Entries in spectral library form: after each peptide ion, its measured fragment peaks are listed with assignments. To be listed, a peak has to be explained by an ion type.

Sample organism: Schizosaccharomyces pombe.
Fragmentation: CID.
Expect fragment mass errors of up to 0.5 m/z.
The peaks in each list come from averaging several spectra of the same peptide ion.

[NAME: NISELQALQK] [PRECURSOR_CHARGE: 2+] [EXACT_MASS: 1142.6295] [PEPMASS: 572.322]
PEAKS
916.50, 1000 "y8"
459.40, 162 "y4"
700.30, 125 "y6"
587.40, 120 "y5"
685.40, 116 "b6"
200.20, 112 "a2"
228.10, 112 "b2"
829.50, 109 "y7"
557.20, 96 "b5"
869.50, 72 "b8"
682.40, 70 "y6-H2O"
756.40, 69 "b7"
275.10, 59 "y2"
388.20, 58 "y3"
852.50, 44 "b8-NH3"
899.50, 39 "y8-NH3"
426.20, 37 "b4-H2O"
444.30, 33 "b4"
539.30, 30 "b5-H2O"
Estimated probability: 0.99

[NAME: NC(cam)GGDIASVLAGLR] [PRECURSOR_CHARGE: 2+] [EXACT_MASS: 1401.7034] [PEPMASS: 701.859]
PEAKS
786.50, 1000 "y8"
1128.60, 708 "y12"
529.40, 488 "y5"
715.50, 462 "y7"
899.50, 347 "y9"
416.30, 323 "y4"
693.00, 250 "p-H2O^2"
345.30, 231 "y3"
617.30, 219 "b6"
671.20, 219 "b7-NH3"
628.40, 200 "y6"
504.20, 168 "b5"
787.50, 162 "y8 13C"
688.40, 161 "b7"
1129.60, 158 "y12 13C"
600.30, 156 "b6-NH3"
275.10, 151 "b2"
1071.60, 146 "y11"
1228.50, 124 "b13"
1058.40, 123 "b11"
644.90, 120 "y13^2"
1014.60, 115 "y10"
987.50, 112 "b10"
874.30, 109 "b9"
856.40, 96 "b9-H2O"
670.20, 96 "b7-H2O"
970.50, 82 "b10-NH3"
1040.50, 81 "b11-H2O"
599.20, 79 "b6-H2O"
900.60, 72 "y9 13C"
487.20, 68 "b5-NH3"
629.40, 68 "y6 13C"
969.40, 67 "b10-H2O"
530.30, 66 "y5 13C"
716.50, 66 "y7 13C"
672.30, 60 "b7-NH3 13C"
1210.50, 57 "b13-H2O"
288.30, 53 "y2"
Estimated probability: 0.99

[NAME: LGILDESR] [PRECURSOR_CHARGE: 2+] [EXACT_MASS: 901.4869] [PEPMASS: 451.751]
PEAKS
619.30, 1000 "y5"
506.20, 817 "y4"
732.40, 213 "y6"
366.80, 196 "y6^2"
284.20, 177 "b3"
789.40, 176 "y7"
620.30, 171 "y5 13C"
391.20, 162 "y3"
369.30, 157 "a4"
442.80, 131 "p-H2O^2"
262.20, 113 "y2"
397.20, 107 "b4"
507.30, 97 "y4 13C"
512.30, 71 "b5"
733.40, 47 "y6 13C"
790.50, 42 "y7 13C"
171.10, 35 "b2"
641.30, 33 "b6"
392.20, 15 "y3 13C"
513.30, 14 "b5 13C"
398.20, 13 "b4 13C"
Estimated probability: 0.99